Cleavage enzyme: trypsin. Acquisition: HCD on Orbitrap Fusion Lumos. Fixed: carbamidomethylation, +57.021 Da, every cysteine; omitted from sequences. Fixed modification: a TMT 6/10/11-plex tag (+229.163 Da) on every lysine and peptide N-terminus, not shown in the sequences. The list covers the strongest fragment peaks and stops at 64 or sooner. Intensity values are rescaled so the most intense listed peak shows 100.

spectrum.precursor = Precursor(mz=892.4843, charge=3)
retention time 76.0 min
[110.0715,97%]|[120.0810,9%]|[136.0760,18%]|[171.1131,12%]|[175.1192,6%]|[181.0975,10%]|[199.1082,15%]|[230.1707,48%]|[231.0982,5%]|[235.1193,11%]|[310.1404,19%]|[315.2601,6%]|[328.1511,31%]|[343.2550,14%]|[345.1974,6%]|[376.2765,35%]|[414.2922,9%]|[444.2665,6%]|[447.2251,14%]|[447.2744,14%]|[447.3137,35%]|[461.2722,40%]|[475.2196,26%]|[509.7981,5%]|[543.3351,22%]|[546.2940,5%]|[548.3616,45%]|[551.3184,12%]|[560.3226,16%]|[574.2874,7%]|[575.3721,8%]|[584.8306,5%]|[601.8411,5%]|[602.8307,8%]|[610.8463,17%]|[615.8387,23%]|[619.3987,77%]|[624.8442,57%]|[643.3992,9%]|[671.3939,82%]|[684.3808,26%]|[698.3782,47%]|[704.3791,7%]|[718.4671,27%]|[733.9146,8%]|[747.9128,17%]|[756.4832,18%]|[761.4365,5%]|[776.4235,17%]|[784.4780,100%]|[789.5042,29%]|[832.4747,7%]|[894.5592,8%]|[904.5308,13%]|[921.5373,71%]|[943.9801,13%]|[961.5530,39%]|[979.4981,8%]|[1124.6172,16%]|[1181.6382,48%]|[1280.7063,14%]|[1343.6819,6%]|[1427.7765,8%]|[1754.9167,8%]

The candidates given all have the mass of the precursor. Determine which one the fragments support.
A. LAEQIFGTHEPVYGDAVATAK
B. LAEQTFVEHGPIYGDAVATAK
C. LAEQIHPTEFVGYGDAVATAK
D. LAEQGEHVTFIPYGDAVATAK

Choice C (LAEQIHPTEFVGYGDAVATAK).

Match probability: 0.99
Matched peaks: immonium H (110.0715); immonium F (120.0810); immonium Y (136.0760); internal AV (171.1131); internal PT-H2O (181.0975); internal PT (199.1082); cleaved tag (230.1707); internal TE (231.0982); internal HP (235.1193); internal PTE-H2O (310.1404); a1 (315.2601); internal PTE (328.1511); b1 (343.2550); y1 (376.2765); b2 (414.2922); y2 (447.3137); b6++ (461.2722); internal PTEF (475.2196); b7++ (509.7981); b3 (543.3351); y3 (548.3616); b8-H2O++ (551.3184); b8++ (560.3226); internal PTEFV (574.2874); b9-H2O++ (615.8387); y4 (619.3987); b9++ (624.8442); a4 (643.3992); b4 (671.3939); b10++ (698.3782); y5 (718.4671); b11++ (747.9128); a5 (756.4832); b12++ (776.4235); b5 (784.4780); y6 (789.5042); y7 (904.5308); b6 (921.5373); b15++ (943.9801); y8 (961.5530); b16++ (979.4981); y9 (1124.6172); y10 (1181.6382); y11 (1280.7063); y12 (1427.7765); y15 (1754.9167)